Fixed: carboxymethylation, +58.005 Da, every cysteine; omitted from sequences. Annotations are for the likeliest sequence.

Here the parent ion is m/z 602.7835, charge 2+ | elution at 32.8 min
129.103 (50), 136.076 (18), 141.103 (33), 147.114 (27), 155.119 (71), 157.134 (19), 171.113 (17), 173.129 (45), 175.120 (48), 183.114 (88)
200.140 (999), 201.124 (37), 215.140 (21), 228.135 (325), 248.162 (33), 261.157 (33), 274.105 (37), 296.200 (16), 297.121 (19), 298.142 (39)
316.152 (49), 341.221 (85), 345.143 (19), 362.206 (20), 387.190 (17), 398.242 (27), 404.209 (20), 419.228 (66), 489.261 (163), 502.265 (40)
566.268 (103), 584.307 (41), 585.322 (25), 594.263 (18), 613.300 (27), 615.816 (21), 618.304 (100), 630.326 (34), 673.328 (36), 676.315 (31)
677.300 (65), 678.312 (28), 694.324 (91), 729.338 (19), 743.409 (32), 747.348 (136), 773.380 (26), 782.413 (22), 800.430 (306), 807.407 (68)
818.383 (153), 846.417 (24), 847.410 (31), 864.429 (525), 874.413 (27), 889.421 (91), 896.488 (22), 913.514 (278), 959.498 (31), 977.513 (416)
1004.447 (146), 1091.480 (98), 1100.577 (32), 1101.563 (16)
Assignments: {"a2": 173.129, "y1": 175.120, "b2-H2O": 183.114, "b2": 201.124, "int. SDA": 274.105, "b3-H2O": 298.142, "b3": 316.152, "int. SDAA": 345.143, "b4": 387.190, "y4": 489.261, "y5": 618.304, "y6-H2O": 729.338, "y6": 747.348, "y7": 818.383, "y8": 889.421, "y9": 1004.447, "y10": 1091.480}
Top candidate: LSDAAEEGAWR
Confidence in the match: very high
Chemical formula: C51H77N15O19 | Theoretical neutral mass: 1203.5520 Da | Error: +0.4 ppm | Explained intensity: 23% | Bonds covered: 8 of 10
Probable co-eluting peptide: NIIGLQM[Oxidation]GTNK [z=2] - y1 147.114, b2 228.135, y2 261.157, b3 341.221, y3 362.206, b4 398.242, y4 419.228, y5 566.268, y6 694.324, y7 807.407, y8 864.429, y9 977.513

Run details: The sample material stems from Sus scrofa. Experimental condition: material: vocal fold; treatment: decellularized. For digestion, trypsin was used. For these measurements the instrument was Orbitrap Fusion.